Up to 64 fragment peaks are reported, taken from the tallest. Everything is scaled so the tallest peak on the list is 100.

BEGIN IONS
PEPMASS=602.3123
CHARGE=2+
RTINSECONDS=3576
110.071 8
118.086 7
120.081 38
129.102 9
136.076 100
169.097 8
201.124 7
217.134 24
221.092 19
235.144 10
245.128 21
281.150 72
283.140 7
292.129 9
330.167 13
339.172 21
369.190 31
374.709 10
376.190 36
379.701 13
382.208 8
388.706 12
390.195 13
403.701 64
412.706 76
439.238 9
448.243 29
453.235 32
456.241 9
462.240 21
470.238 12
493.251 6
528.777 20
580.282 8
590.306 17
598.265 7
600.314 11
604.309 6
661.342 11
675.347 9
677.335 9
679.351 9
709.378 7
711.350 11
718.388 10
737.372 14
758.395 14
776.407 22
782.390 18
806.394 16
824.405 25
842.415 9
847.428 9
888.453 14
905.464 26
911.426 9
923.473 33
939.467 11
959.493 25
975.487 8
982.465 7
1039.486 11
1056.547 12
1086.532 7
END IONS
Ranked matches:
* FPANVAHSVYV, 99%
PTMs: none | Theoretical neutral mass: 1202.6084 Da | Share of listed intensity explained: 64% | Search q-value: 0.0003 | Protein: PRELI domain-containing protein 1, mitochondrial (PRELID1, Q9Y255) | Organism: Homo sapiens | Neutral mass: 1202.610 Da
Assigned peaks: {"110.071": "immonium H", "118.086": "y1", "120.081": "immonium F", "136.076": "immonium Y", "169.097": "int. PA", "217.134": "a2", "245.128": "b2", "281.150": "y2", "283.140": "int. PAN", "369.190": "b7²⁺", "382.208": "int. PANV", "403.701": "b8-H2O²⁺", "412.706": "b8²⁺", "453.235": "b9-H2O²⁺", "462.240": "b9²⁺", "528.777": "y10²⁺", "590.306": "int. PANVAH", "600.314": "b6", "604.309": "y5", "675.347": "y6", "709.378": "a7", "737.372": "b7", "806.394": "b8-H2O", "824.405": "b8", "888.453": "y8", "905.464": "b9-H2O", "923.473": "b9", "959.493": "y9", "1056.547": "y10", "1086.532": "b10"}

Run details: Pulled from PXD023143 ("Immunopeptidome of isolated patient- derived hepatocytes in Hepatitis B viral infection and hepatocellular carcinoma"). The sample is from Homo sapiens. Sample details: extract: HLA-I bound peptides (immunoprecipitation). No enzymatic digestion preceded the measurement of these peptides. The fragmentation method was HCD, and the measurements were made on Orbitrap Fusion Lumos.